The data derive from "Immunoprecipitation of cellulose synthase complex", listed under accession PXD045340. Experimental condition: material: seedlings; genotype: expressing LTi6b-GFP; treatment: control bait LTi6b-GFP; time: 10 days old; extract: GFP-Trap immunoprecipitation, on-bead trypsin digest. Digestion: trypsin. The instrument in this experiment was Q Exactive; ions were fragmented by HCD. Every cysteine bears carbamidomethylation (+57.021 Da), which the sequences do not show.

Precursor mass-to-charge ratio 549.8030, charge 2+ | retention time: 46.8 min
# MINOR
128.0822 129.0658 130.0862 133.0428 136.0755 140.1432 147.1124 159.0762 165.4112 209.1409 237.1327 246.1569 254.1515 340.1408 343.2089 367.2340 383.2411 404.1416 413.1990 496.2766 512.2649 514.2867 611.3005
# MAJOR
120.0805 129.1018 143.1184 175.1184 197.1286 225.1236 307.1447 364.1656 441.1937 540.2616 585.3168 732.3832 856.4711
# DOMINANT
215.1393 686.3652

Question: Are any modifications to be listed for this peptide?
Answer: No modification to report.

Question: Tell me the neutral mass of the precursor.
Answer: 1097.591 Da = 2 × (m/z − 1.00728).

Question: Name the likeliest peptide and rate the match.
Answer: ELGITAMHVK (99%)

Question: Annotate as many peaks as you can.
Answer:
* 215.1393 = a2+
* 686.3652 = y6+
* 129.1018 = y1-H2O+
* 225.1236 = b2-H2O+
* 856.4711 = y8+
* 441.1937 = TAMH internal
* 514.2867 = b5+
* 147.1124 = y1+
* 383.2411 = y3+
* 209.1409 = HV-CO internal
* 496.2766 = b5-H2O+
* 340.1408 = AMH internal
* 130.0862 = y1-NH3+
* 237.1327 = HV internal

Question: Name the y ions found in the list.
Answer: y1, y3, y6 and y8.